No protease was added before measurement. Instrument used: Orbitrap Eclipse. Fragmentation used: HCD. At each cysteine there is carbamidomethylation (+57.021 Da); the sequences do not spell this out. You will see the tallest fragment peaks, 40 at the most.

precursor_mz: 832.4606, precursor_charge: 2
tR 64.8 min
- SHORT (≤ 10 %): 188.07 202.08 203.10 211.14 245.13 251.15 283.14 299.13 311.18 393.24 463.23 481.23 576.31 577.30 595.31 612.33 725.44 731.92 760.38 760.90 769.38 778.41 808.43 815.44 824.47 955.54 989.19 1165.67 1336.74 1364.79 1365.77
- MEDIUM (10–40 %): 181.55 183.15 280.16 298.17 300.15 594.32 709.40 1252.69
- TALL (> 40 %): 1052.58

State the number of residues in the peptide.
It contains 16 residues.

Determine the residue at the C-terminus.
Serine, S.

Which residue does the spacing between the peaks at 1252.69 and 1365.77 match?
It works out to 113.08, which fits leucine or isoleucine (L/I) (residue mass 113.08).

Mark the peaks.
b10 1052.58
b7 709.40
y3 300.15
internal-SPL-H2O 280.16
internal-SPL 298.17
y12 1252.69
b6-H2O 594.32
internal-PL-CO 183.15
y11 1165.67
b6 612.33
internal-PL 211.14
internal-PF 245.13
b13 1364.79
internal-PGR 311.18
b5-H2O 481.23
b6-NH3 595.31
b9 955.54
y13 1365.77
y14++ 731.92
y2 203.10
b3 299.13
b2 202.08

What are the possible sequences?
- NSPLSLPFVPGRVPPS 0.99

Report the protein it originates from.
Opiorphin prepropeptide (OPRPN, Q99935), residues 58 to 73.

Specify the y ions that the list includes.
y2, y3, y11, y12, y13 and y14.

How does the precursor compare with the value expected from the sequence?
The calculated m/z comes out at 832.4619, for an error of -1.6 ppm.

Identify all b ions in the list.
b2, b3, b6, b7, b9, b10 and b13.